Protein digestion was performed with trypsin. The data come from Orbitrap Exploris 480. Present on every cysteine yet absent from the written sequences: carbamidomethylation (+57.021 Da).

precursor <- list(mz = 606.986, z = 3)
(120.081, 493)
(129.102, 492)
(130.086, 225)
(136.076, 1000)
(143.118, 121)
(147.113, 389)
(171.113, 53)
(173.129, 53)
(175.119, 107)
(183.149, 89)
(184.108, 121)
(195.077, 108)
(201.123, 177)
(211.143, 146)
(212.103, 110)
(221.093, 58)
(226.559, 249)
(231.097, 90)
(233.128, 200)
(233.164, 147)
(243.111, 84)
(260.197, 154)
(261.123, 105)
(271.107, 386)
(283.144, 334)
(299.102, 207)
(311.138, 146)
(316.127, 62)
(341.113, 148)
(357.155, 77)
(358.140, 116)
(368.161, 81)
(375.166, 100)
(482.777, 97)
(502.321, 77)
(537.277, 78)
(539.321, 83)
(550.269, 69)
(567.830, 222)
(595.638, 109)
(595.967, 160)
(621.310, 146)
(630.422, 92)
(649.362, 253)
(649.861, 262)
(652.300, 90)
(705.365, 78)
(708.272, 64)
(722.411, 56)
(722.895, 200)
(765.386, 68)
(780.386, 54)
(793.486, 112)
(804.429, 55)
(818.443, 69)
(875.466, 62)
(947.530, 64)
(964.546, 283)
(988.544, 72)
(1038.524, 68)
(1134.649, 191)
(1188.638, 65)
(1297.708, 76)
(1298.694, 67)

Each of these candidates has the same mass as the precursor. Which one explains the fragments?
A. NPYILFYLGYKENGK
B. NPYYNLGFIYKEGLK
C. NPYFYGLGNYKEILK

Option: C; peptide: NPYFYGLGNYKEILK. Matching b and y ions: 5 for A, 7 for B and 17 for C.

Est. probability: 0.99
Annotated peaks: 120.081 Imm-F, 129.102 y1-H2O+, 130.086 y1-NH3+, 136.076 Imm-Y, 143.118 int GL-CO, 147.113 y1+, 171.113 int GL, 184.108 a2+, 195.077 b2-NH3+, 212.103 b2+, 221.093 int YG, 233.128 int PY-CO, 260.197 y2+, 261.123 int PY, 283.144 int YF-CO, 311.138 int YF, 357.155 b3-H2O+, 358.140 b3-NH3+, 368.161 int FYG, 375.166 b3+, 482.777 y8++, 502.321 y4+, 539.321 y9++, 567.830 y10++, 630.422 y5+, 649.362 y11++, 649.861 y11++ isotope, 722.895 y12++, 780.386 b13++, 793.486 y6+, 804.429 y13++, 964.546 y8+, 1134.649 y10+, 1297.708 y11+